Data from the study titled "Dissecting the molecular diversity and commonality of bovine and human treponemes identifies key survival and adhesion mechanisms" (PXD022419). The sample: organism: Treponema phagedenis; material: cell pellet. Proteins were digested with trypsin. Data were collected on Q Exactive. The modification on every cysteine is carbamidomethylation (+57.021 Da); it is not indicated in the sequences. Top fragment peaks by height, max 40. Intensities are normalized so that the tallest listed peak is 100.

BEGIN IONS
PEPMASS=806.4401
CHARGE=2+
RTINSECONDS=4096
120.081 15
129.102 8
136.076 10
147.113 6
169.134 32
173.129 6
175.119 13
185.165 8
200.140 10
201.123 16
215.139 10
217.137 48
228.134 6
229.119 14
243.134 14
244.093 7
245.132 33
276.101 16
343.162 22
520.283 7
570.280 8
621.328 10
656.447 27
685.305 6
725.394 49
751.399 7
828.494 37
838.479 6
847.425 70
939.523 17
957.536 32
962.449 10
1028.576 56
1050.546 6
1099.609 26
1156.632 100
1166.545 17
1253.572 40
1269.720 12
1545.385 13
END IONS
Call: VENLGAAEGDLLAAIR
Estimated confidence: secure, 99%
Mods: none
Error: +1.8 ppm
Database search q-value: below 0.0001
Explained peaks: 175.119: y1; 200.140: int. NL-CO; 201.123: a2; 228.134: int. NL; 229.119: b2; 244.093: int. EN; 343.162: b3; 656.447: y6; 828.494: y8; 939.523: y9-H2O; 957.536: y9; 1028.576: y10; 1099.609: y11; 1156.632: y12; 1269.720: y13
Another precursor seems to contribute: LMISGFDPETLEMK/2 at m/z 805.89, with 147.113: y1; 245.132: b2; 520.283: y4; 621.328: y5; 847.425: y7; 962.449: y8; 1166.545: y10; 1253.572: y11